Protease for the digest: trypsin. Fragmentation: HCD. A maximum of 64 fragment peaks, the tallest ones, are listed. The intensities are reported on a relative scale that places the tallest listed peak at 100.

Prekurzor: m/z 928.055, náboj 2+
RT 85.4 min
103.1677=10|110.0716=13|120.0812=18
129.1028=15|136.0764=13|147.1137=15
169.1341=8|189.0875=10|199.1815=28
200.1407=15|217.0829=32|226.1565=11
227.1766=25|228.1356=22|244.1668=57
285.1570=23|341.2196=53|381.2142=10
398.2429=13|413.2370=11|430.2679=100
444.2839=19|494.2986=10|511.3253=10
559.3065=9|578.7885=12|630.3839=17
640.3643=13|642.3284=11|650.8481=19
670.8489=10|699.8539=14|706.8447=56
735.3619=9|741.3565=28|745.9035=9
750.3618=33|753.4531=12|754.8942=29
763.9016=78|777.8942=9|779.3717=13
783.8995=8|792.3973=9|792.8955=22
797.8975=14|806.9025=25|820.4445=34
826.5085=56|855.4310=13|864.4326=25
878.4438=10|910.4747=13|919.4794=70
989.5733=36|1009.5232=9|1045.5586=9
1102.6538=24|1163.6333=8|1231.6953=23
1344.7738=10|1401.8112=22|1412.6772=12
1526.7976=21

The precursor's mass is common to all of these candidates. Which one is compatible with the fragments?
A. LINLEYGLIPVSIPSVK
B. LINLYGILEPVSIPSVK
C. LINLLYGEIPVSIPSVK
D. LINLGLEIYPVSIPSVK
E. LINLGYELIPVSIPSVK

Candidate D, LINLGLEIYPVSIPSVK. The b and y ions that match come to 7 for A, 7 for B, 7 for C, 13 for D and 9 for E.

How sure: 99%
Assigned peaks: 147.1137 is y1 | 430.2679 is y4 | 630.3839 is y6 | 826.5085 is y8 | 989.5733 is y9 | 1102.6538 is y10 | 1231.6953 is y11 | 1344.7738 is y12 | 1401.8112 is y13 | 227.1766 is b2 | 341.2196 is b3 | 511.3253 is b5 | 753.4531 is b7 | 129.1028 is y1-H2O | 413.2370 is y4-NH3 | 494.2986 is b5-NH3 | 199.1815 is a2 | 285.1570 is int. NLG | 398.2429 is int. INLG | 136.0764 is Y immonium